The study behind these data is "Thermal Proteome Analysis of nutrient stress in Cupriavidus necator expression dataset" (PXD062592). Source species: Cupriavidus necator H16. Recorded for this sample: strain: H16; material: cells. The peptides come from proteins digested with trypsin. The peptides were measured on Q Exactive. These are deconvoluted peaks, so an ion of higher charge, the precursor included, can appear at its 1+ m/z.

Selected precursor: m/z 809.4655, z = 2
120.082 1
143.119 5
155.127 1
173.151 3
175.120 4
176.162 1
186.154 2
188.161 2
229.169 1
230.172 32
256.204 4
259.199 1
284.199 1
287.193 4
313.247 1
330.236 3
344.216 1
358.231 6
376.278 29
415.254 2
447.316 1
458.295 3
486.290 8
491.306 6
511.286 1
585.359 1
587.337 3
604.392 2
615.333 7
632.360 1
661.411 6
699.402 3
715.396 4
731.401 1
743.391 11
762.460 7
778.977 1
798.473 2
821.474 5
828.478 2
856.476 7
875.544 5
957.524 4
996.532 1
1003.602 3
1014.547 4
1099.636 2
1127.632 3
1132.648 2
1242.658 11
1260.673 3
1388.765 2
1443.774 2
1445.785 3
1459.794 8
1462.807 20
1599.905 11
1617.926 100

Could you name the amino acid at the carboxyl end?
K = lysine.

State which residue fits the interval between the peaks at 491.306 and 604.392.
They sit 113.086 apart, and that matches leucine or isoleucine (L/I) (residue mass 113.084).

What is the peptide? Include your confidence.
(tmt)-GAQEQLTGIDK(tmt) (0.99)

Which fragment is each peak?
376.278 (y1), 491.306 (y2), 604.392 (y3), 661.411 (y4), 762.460 (y5), 875.544 (y6), 1003.602 (y7), 1132.648 (y8), 287.193 (b1), 358.231 (b2), 486.290 (b3), 615.333 (b4), 743.391 (b5), 856.476 (b6), 957.524 (b7), 1014.547 (b8), 1127.632 (b9), 1242.658 (b10), 996.532 (b8-18), 259.199 (a1), 330.236 (a2), 458.295 (a3), 587.337 (a4), 715.396 (a5), 828.478 (a6), 1099.636 (a9), 1617.926 (prec), 230.172 (cleaved tag)

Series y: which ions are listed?
y1, y2, y3, y4, y5, y6, y7 and y8.